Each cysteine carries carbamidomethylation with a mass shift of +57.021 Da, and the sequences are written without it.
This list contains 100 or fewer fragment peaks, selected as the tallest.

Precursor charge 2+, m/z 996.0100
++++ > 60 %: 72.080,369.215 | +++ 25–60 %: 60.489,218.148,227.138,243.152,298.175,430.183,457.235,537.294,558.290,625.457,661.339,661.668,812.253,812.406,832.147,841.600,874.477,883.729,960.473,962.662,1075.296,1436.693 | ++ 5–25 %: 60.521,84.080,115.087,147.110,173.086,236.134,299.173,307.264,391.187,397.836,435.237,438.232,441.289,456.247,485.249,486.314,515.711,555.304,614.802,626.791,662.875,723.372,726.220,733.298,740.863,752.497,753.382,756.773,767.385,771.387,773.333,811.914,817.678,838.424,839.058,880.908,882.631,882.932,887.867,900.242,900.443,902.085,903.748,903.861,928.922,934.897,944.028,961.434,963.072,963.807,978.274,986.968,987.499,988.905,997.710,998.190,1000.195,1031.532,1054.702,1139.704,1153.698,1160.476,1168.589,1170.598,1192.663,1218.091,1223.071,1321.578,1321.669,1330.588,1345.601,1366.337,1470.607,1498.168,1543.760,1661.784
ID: (+27.99)-VVAASVDTFLHYAEEIAK (90%)
Calculated mass: 1990.0048 Da
Backbone bonds with an ion: 11 of 17
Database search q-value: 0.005
Matched peaks:
m/z 72.080: imm(V)
m/z 84.080: imm(K-NH3)
m/z 147.110: y1
m/z 218.148: y2
m/z 227.138: b2
m/z 298.175: b3
m/z 369.215: b4
m/z 438.232: b5-H2O
m/z 456.247: b5
m/z 485.249: LHYA internal
m/z 537.294: b6-H2O
m/z 555.304: b6
m/z 661.339: y11²⁺
m/z 753.382: b8-H2O
m/z 771.387: b8
m/z 811.914: y14²⁺
m/z 838.424: y15-H2O²⁺
m/z 882.932: y16²⁺
m/z 900.443: b9-H2O
m/z 960.473: y8
m/z 987.499: p-NH3²⁺
m/z 1031.532: b10
m/z 1168.589: b11
m/z 1321.669: y11
m/z 1436.693: y12

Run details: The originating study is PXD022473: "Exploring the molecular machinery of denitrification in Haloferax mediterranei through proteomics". Biological source: Haloferax mediterranei ATCC 33500. The sample was digested using trypsin. The spectra were recorded with CID fragmentation.